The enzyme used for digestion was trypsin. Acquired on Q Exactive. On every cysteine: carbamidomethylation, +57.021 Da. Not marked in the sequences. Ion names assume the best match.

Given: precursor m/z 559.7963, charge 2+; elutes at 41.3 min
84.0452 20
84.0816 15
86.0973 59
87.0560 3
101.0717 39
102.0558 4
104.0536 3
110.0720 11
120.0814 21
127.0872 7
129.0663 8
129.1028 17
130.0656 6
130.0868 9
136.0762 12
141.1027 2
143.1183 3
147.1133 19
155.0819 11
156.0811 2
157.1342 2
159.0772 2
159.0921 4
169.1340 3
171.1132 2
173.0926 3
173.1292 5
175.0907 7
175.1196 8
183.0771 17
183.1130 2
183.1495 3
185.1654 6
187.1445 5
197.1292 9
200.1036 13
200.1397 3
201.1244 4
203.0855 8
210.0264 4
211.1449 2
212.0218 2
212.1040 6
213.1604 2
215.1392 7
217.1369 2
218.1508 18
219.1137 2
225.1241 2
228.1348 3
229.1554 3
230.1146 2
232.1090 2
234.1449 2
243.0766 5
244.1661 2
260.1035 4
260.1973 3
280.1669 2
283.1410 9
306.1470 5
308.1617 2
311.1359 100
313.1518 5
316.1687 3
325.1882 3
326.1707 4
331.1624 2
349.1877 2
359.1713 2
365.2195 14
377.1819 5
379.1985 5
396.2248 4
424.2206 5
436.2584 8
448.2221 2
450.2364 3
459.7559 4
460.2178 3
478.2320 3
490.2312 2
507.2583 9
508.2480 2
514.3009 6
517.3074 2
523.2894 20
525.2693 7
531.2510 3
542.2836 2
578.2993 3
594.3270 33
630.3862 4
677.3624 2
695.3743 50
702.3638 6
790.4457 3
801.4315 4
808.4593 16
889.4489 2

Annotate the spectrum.
147.1133 = y1 | 218.1508 = y2 | 365.2195 = y3 | 436.2584 = y4 | 523.2894 = y5 | 594.3270 = y6 | 695.3743 = y7 | 808.4593 = y8 | 183.0771 = b2 | 311.1359 = b3 | 424.2206 = b4 | 525.2693 = b5 | 129.1028 = y1-18 | 130.0868 = y1-17 | 200.1397 = y2-18 | 201.1244 = y2-17 | 677.3624 = y7-18 | 790.4457 = y8-18 | 459.7559 = y9-18(2+) | 507.2583 = b5-18 | 578.2993 = b6-18 | 84.0452 = a1 | 155.0819 = a2 | 283.1410 = a3 | 396.2248 = a4 | 159.0772 = internal-AS | 173.0926 = internal-TA | 187.1445 = internal-LT-28 | 197.1292 = internal-LT-18 | 200.1036 = internal-AQ | 212.1040 = internal-ASA-18 | 215.1392 = internal-LT | 219.1137 = internal-AF | 230.1146 = internal-ASA | 306.1470 = internal-SAF | 331.1624 = internal-TASA | 377.1819 = internal-ASAF | 84.0816 = immonium K-17 | 86.0973 = immonium L/I | 101.0717 = immonium Q | 120.0814 = immonium F

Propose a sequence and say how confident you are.
  (-17.03)-QAQLTASAFAK | near certain
Likely interfering peptide: AMIVGMPNVGK, 2+, precursor 558.80. Ions: 203.0855 = b2 | 316.1687 = b3 | 514.3009 = y5 | 702.3638 = y7 | 801.4315 = y8